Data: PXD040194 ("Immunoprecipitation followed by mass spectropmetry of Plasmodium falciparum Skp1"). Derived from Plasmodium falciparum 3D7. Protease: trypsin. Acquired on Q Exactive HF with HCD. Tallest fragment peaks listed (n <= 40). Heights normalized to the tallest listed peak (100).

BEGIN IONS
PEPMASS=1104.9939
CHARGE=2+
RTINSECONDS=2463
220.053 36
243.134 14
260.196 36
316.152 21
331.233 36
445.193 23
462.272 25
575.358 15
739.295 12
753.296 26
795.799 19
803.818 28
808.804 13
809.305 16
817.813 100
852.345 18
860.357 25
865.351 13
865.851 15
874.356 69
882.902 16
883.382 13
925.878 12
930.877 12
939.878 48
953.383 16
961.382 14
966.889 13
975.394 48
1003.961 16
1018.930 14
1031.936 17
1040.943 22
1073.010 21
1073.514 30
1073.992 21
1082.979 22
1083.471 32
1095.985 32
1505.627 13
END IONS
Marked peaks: 260.20: y2; 316.15: b3; 331.23: y3; 445.19: b4; 462.27: y4; 575.36: y5; 882.90: y14++; 1003.96: y16++; 1095.99: parent-H2O++
Peptide: SDLEMQYETLQEELMALK, carrying a potassium ion in place of a proton (+37.956 Da) at an undetermined site
Conf.: 40%
Observed mass: 2207.973 Da